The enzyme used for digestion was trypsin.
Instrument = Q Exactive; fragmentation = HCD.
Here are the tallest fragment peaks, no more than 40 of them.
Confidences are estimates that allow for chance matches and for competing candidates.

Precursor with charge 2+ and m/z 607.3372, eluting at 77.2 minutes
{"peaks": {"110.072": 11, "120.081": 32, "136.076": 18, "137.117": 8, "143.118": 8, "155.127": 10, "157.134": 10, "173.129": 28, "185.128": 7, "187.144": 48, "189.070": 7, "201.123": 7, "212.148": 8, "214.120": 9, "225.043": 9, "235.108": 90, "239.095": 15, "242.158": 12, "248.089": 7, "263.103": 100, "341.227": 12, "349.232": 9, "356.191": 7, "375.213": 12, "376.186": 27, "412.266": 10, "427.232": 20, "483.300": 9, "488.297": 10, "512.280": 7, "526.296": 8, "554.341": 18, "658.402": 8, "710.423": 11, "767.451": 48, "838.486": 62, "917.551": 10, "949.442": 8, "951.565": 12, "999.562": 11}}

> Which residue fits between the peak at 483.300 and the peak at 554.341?
The two peaks differ by 71.041; this matches alanine (A), residue mass 71.037.

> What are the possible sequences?
DFLAGGVAAAVSK(+8.01)
Probability correct: 99%

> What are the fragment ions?
155.127 → y1+
242.158 → y2+
341.227 → y3+
412.266 → y4+
483.300 → y5+
554.341 → y6+
710.423 → y8+
767.451 → y9+
838.486 → y10+
951.565 → y11+
263.103 → b2+
376.186 → b3+
137.117 → y1-H2O+
235.108 → a2+
157.134 → int. LA-CO
185.128 → int. LA
214.120 → int. GGV
120.081 → imm(F)